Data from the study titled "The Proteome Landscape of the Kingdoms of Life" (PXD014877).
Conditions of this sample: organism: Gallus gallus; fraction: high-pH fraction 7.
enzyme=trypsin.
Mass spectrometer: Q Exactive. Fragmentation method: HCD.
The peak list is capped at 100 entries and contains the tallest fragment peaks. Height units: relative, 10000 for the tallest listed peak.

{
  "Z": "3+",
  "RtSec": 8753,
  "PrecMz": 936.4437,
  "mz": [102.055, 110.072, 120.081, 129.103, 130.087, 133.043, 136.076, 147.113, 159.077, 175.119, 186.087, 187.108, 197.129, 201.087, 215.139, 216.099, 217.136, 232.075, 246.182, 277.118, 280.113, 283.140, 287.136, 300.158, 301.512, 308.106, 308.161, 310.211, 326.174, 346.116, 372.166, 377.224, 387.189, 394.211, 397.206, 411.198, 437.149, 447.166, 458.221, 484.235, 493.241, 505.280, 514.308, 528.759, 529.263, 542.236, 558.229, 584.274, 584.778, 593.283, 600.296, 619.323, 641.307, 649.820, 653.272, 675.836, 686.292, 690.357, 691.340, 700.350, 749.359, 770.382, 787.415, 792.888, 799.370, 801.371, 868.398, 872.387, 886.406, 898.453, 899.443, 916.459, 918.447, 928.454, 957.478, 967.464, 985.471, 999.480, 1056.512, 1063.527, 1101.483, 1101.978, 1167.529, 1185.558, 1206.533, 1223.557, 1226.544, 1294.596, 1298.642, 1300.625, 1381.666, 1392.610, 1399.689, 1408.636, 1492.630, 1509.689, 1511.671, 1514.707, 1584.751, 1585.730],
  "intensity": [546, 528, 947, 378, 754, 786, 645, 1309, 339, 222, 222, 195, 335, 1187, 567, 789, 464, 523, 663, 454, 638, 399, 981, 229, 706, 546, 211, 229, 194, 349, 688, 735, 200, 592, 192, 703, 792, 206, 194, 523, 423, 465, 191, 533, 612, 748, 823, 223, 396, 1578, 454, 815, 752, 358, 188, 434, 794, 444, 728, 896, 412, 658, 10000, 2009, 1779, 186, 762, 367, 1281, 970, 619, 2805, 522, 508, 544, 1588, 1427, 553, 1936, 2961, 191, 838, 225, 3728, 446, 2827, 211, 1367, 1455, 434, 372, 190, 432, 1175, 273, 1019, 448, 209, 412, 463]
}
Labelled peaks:
102.06,E immonium
110.07,H immonium
120.08,F immonium
129.10,y1-H2O
130.09,y1-NH3
133.04,C(cam) immonium
136.08,Y immonium
147.11,y1
186.09,int NA
187.11,int SV
197.13,int IT-H2O
201.09,int AE
215.14,int IT
216.10,int TN
232.08,int AC(cam)
246.18,y2
277.12,int FE
280.11,int C(cam)F-CO
283.14,int PAN
287.14,int TNA
300.16,int VAE
308.11,int C(cam)F
346.12,int NAC(cam)
372.17,b3
377.22,y3
387.19,int SVAE
394.21,y7++
411.20,int PANQ
437.15,int C(cam)FE
447.17,int TNAC(cam)
484.24,b8-H2O++
493.24,b8++
505.28,y4
528.76,b9++
529.26,b9++ M+1
542.24,int PANQM
558.23,b4
584.27,b10-H2O++
593.28,b10++
619.32,y5
641.31,b11-NH3++
649.82,b11++
686.29,b5
690.36,y6
691.34,b12-H2O++
700.35,b12++
770.38,y7-NH3
787.42,y7
792.89,b14++
799.37,b6
868.40,b7-H2O
886.41,b7
898.45,y8-H2O
899.44,y8-NH3
916.46,y8
957.48,a8
967.46,b8-H2O
985.47,b8
1056.51,b9
1063.53,y9
1167.53,b10-H2O
1185.56,b10
1206.53,y10-NH3
1223.56,y10
1294.60,y11
1298.64,b11
1381.67,b12-H2O
1399.69,b12
1408.64,y12
1509.69,y13
1584.75,b14
Proposed sequence: AYHE(cam)QLSVAEITNAC(cam)FEPANQMVK [75%]; AYH(cam)EQLSVAEITNAC(cam)FEPANQMVK [10%]
These differ only in where the modification sits.
Observed mass: 2806.309 Da